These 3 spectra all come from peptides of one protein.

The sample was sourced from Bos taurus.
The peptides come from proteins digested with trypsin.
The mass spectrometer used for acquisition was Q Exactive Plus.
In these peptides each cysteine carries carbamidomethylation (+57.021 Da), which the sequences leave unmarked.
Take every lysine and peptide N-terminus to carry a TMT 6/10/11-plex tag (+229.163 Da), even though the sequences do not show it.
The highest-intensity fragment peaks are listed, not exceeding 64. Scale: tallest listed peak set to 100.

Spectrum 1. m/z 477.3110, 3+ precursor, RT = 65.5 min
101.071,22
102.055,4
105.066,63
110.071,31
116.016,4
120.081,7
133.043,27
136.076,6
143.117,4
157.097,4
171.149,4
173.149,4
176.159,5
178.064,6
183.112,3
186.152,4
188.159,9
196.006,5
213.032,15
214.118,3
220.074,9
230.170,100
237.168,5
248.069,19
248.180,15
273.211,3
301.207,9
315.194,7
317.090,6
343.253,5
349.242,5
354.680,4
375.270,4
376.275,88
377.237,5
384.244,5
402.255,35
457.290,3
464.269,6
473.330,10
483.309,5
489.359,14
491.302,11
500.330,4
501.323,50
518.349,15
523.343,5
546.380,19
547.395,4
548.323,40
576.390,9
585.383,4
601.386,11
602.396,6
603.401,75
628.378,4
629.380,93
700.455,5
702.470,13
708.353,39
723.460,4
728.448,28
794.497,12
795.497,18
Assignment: ATVQVVGGLK (confident)
Interpreted peaks: 101.07 is imm Q, 157.10 is int. VG, 214.12 is int. VGG, 230.17 is intact tag, 273.21 is a1, 301.21 is b1, 376.28 is y1, 384.24 is b2-H2O, 402.26 is b2, 473.33 is a3, 483.31 is b3-H2O, 489.36 is y2, 501.32 is b3, 546.38 is y3, 601.39 is a4, 603.40 is y4, 629.38 is b4, 700.46 is a5, 702.47 is y5, 728.45 is b5

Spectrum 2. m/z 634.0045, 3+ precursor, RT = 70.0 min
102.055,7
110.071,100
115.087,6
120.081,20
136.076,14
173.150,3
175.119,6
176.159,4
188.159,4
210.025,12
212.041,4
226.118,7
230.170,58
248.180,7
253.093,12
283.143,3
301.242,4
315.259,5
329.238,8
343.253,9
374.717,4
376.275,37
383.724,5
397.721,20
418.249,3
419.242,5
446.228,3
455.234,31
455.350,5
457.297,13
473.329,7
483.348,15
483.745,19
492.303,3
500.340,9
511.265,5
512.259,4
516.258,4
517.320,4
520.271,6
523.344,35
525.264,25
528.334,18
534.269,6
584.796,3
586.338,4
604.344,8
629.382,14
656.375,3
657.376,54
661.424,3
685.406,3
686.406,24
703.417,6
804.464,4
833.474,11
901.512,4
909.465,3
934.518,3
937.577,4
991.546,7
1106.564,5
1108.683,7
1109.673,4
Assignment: LNAEHDGTFYFK (confident)
Interpreted peaks: 102.06 is imm E, 110.07 is imm H, 120.08 is imm F, 136.08 is imm Y, 230.17 is intact tag, 253.09 is int. HD, 315.26 is a1, 343.25 is b1, 376.28 is y1, 397.72 is b5 2+, 446.23 is b6-H2O 2+, 455.23 is b6 2+, 457.30 is b2, 483.75 is b7 2+, 500.34 is a3, 523.34 is y2, 525.26 is b8-H2O 2+, 528.33 is b3, 534.27 is b8 2+, 629.38 is a4, 657.38 is b4, 686.41 is y3, 833.47 is y4, 909.47 is b6, 934.52 is y5, 991.55 is y6, 1106.56 is y7

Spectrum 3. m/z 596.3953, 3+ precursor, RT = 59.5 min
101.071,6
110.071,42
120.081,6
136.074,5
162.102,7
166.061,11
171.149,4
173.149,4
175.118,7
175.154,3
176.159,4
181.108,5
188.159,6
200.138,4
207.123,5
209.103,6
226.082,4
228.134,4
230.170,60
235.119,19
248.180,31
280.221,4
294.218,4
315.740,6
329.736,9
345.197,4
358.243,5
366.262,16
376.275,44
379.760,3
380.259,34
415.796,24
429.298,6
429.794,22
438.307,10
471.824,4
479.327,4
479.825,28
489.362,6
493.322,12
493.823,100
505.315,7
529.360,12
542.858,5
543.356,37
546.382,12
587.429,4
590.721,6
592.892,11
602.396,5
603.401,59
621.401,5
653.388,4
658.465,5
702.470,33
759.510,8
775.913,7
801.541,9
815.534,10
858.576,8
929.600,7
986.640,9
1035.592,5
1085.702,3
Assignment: KATVQVVGGLK (confident)
Interpreted peaks: 101.07 is imm Q, 200.14 is int. VQ-CO, 228.13 is int. VQ, 230.17 is intact tag, 294.22 is b1 2+, 329.74 is b2 2+, 376.28 is y1, 380.26 is b3 2+, 429.79 is b4 2+, 489.36 is y2, 493.82 is b5 2+, 529.36 is y3-NH3, 543.36 is b6 2+, 546.38 is y3, 587.43 is b1, 590.72 is parent-NH3 3+, 592.89 is b7 2+, 603.40 is y4, 621.40 is b8 2+, 658.47 is b2, 702.47 is y5, 759.51 is b3, 801.54 is y6, 858.58 is b4, 929.60 is y7, 986.64 is b5, 1085.70 is b6

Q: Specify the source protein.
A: Kininogen-2 (KNG2, P01045).

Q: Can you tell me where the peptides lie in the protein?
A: LNAEHDGTFYFK (286-297), KATVQVVGGLK (303-313), ATVQVVGGLK (304-313).

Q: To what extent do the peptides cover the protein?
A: In residues: 23 of 619, or 4%.